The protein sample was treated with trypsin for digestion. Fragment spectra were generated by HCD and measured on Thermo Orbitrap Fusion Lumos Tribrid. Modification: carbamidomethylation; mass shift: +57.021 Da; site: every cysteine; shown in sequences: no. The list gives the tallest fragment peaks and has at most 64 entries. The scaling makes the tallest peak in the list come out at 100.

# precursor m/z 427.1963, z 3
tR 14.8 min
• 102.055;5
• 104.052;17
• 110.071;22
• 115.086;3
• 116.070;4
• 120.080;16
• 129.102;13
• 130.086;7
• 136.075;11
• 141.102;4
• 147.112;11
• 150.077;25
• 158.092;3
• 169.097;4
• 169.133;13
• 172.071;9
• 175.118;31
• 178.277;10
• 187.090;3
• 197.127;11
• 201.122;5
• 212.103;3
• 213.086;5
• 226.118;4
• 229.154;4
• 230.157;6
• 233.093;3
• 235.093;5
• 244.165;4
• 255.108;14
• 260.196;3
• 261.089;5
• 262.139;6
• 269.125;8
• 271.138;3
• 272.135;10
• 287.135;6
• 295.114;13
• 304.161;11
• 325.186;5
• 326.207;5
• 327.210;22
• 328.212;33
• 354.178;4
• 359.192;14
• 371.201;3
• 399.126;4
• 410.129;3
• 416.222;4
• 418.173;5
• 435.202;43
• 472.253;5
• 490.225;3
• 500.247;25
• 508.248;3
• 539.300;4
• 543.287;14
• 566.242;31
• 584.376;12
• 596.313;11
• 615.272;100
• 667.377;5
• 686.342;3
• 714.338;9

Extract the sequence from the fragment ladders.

The precursor has m/z 427.1963 and charge 3+, which gives a neutral mass of 1278.567 Da.

Reading from the C-terminal end, the y series starts at water plus a proton (19.018):
y1 175.118: +156.100 = R
y2 304.161: +129.043 = E
y3 435.202: +131.041 = M
y4 566.242: +131.040 = M
How far from the last y ion to MH+? 713.33 = residues not identified by this step

b series, N-terminal end first, starting from the mass of a proton (1.007):
b2 272.135: +271.128 = a gap that may be D + R (this step gives no order)
b3 371.201: +99.066 = V
b4 500.247: +129.046 = E
b5 615.272: +115.025 = D
b6 714.338: +99.066 = V

Result: <gap 271.128>VEDVMMER, incomplete where a mass is shown.

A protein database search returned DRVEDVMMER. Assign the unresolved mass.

271.128: DR, 271.128 by calculation
Total: 1278.570 Da calculated, 1278.567 Da from the precursor.

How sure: firm, 99%
Matched peaks: {"y1 +R": 175.118, "y2 +E": 304.161, "y3 +M": 435.202, "y4 +M": 566.242, "b2 +DR": 272.135, "b3 +V": 371.201, "b4 +E": 500.247, "b5 +D": 615.272, "b6 +V": 714.338, "y1-NH3": 158.092, "y2-NH3": 287.135, "y3-NH3": 418.173, "b2-NH3": 255.108, "b3-NH3": 354.178, "a4": 472.253, "a6": 686.342, "int ME-CO": 233.093, "int ME": 261.089, "imm E": 102.055, "imm M": 104.052}